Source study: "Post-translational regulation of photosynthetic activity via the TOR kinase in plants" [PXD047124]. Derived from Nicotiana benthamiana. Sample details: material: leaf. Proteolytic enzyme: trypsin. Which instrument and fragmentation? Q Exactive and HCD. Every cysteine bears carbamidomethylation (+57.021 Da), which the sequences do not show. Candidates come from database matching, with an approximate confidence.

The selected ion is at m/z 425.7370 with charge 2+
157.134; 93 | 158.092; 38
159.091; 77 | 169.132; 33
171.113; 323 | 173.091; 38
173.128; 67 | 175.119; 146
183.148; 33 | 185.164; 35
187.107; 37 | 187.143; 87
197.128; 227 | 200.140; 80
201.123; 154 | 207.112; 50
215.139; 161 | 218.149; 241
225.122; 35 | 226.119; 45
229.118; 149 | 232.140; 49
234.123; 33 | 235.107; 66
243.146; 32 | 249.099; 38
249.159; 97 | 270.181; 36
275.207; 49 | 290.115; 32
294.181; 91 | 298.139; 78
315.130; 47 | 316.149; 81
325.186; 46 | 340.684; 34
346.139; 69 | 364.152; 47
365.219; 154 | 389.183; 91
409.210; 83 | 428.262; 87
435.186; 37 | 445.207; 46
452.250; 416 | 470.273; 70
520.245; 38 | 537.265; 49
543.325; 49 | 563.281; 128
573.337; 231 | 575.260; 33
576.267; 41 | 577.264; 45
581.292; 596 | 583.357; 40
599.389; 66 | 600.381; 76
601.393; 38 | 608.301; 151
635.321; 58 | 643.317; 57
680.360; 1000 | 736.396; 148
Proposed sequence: GIVESFAK (confidence 0.98)
Molecular formula: C39H63N9O12 | Calculated mass: 849.4596 Da | Error: -0.2 ppm | Explained intensity: 54% | Bond coverage: 5 of 7 | Stretches of unproven order: G1-I2, A7-K8
Fragment annotation:
157.134; 93 "unassigned" | 158.092; 38 "unassigned"
159.091; 77 "unassigned" | 169.132; 33 "unassigned"
171.113; 323 "b2" | 173.091; 38 "unassigned"
173.128; 67 "unassigned" | 175.119; 146 "unassigned"
183.148; 33 "unassigned" | 185.164; 35 "unassigned"
187.107; 37 "unassigned" | 187.143; 87 "unassigned"
197.128; 227 "unassigned" | 200.140; 80 "y2-H2O"
201.123; 154 "y2-NH3" | 207.112; 50 "internal SF-CO"
215.139; 161 "unassigned" | 218.149; 241 "y2"
225.122; 35 "unassigned" | 226.119; 45 "unassigned"
229.118; 149 "internal VE" | 232.140; 49 "unassigned"
234.123; 33 "unassigned" | 235.107; 66 "internal SF"
243.146; 32 "unassigned" | 249.099; 38 "unassigned"
249.159; 97 "unassigned" | 270.181; 36 "b3"
275.207; 49 "unassigned" | 290.115; 32 "unassigned"
294.181; 91 "unassigned" | 298.139; 78 "internal VES-H2O"
315.130; 47 "unassigned" | 316.149; 81 "internal VES"
325.186; 46 "unassigned" | 340.684; 34 "y6++"
346.139; 69 "internal ESF-H2O" | 364.152; 47 "internal ESF"
365.219; 154 "y3" | 389.183; 91 "unassigned"
409.210; 83 "unassigned" | 428.262; 87 "unassigned"
435.186; 37 "internal ESFA" | 445.207; 46 "unassigned"
452.250; 416 "y4" | 470.273; 70 "unassigned"
520.245; 38 "unassigned" | 537.265; 49 "unassigned"
543.325; 49 "unassigned" | 563.281; 128 "y5-H2O"
573.337; 231 "unassigned" | 575.260; 33 "unassigned"
576.267; 41 "unassigned" | 577.264; 45 "unassigned"
581.292; 596 "y5" | 583.357; 40 "unassigned"
599.389; 66 "unassigned" | 600.381; 76 "unassigned"
601.393; 38 "unassigned" | 608.301; 151 "unassigned"
635.321; 58 "unassigned" | 643.317; 57 "unassigned"
680.360; 1000 "y6" | 736.396; 148 "unassigned"